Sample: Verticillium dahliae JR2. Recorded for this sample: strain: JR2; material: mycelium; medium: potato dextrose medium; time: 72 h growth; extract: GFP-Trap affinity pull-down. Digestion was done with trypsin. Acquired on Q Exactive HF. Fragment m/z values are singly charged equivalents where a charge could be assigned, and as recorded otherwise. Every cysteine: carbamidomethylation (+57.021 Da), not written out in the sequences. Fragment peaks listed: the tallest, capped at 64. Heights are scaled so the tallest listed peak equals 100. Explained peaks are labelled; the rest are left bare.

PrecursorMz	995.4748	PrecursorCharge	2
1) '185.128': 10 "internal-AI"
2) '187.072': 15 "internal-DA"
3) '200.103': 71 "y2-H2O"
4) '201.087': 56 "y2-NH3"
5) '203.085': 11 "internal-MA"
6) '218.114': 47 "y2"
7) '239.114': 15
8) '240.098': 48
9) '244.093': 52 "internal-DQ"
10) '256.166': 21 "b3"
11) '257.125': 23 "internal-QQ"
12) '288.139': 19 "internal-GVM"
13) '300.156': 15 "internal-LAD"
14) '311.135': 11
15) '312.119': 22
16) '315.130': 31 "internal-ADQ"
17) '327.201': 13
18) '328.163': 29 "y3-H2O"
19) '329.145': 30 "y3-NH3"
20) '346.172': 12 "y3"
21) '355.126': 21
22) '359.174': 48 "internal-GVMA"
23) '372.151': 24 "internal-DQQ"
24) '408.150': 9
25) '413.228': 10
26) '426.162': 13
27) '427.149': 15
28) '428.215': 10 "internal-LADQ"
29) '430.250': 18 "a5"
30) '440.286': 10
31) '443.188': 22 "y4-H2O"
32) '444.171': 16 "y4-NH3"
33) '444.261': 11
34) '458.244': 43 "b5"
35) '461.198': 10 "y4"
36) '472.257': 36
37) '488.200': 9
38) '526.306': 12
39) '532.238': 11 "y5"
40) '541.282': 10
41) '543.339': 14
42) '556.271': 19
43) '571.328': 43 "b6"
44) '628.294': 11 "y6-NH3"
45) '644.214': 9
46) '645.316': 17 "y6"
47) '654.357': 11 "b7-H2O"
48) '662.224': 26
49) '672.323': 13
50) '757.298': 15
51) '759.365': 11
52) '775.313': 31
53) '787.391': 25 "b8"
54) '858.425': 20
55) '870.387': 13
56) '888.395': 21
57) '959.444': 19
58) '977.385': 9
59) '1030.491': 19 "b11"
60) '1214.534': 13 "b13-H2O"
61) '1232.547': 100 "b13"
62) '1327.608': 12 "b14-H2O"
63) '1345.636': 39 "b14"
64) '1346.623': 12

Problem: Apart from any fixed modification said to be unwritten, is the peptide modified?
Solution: No, there is none to report.

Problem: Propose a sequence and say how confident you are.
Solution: VGVMAITDAGDSDILADQQA
Estimated confidence: 0.99